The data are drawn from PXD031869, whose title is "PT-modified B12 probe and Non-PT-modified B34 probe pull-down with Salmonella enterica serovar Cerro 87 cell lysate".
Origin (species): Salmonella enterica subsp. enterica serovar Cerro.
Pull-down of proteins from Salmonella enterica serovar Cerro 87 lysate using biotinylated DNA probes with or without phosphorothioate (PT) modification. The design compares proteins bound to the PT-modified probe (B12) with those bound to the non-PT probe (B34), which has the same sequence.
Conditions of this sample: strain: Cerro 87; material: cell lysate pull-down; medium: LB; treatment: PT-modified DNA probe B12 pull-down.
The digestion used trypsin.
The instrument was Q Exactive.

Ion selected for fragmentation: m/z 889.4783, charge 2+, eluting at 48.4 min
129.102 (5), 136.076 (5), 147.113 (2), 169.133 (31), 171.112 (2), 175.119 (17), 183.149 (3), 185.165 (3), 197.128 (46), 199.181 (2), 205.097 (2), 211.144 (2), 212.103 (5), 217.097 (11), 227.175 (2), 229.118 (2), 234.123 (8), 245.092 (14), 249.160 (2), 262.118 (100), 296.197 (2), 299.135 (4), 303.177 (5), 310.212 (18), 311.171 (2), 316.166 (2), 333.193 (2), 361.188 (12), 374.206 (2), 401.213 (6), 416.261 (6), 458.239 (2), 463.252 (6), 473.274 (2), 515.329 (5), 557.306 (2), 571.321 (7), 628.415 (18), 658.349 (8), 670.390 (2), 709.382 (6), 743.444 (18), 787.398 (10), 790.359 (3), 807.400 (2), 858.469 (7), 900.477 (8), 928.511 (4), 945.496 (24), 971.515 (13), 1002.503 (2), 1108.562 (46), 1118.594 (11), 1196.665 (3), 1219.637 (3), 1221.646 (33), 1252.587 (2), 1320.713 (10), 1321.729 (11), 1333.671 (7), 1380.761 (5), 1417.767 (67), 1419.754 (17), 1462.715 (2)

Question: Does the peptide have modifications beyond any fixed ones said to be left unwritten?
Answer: No, nothing to report.

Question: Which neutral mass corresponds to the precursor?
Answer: Taking the proton mass 1.00728 off the m/z and then multiplying by 2 gives 1776.942 Da.

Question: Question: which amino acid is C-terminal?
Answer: Arginine [R].

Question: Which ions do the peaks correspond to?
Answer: 136.076 = imm. Y; 169.133 = int(VP-CO); 175.119 = y(1); 197.128 = int(VP); 229.118 = int(DI); 234.123 = a(2); 245.092 = b(2)-NH3; 262.118 = b(2); 296.197 = int(VPV); 303.177 = y(2); 310.212 = int(PVI); 311.171 = int(NVP); 333.193 = a(3); 361.188 = b(3); 416.261 = y(3); 458.239 = b(4); 463.252 = int(VIYS); 473.274 = int(PVIY); 515.329 = y(4); 557.306 = b(5); 628.415 = y(5); 670.390 = b(6); 709.382 = y(12)++; 743.444 = y(6); 858.469 = y(7); 945.496 = y(8); 1108.562 = y(9); 1221.646 = y(10); 1320.713 = y(11); 1417.767 = y(12)

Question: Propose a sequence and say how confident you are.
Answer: {"FNVPVIYSDDIVLQR": "99%"}

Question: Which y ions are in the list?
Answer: y1, y2, y3, y4, y5, y6, y7, y8, y9, y10, y11 and y12.

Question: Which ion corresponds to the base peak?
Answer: The ion b(2) accounts for m/z 262.118: the first 2 residues (FN), charge 1+.

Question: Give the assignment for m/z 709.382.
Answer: m/z 709.382 is identified as y(12)++, representing the last 12 residues (PVIYSDDIVLQR), charge 2+.

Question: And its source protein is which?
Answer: HTH-type transcriptional regulator HexR (A6E75_19955, A0A2T9Q4T4), residues 153 to 167; the same sequence is also encoded elsewhere (other genes: 1).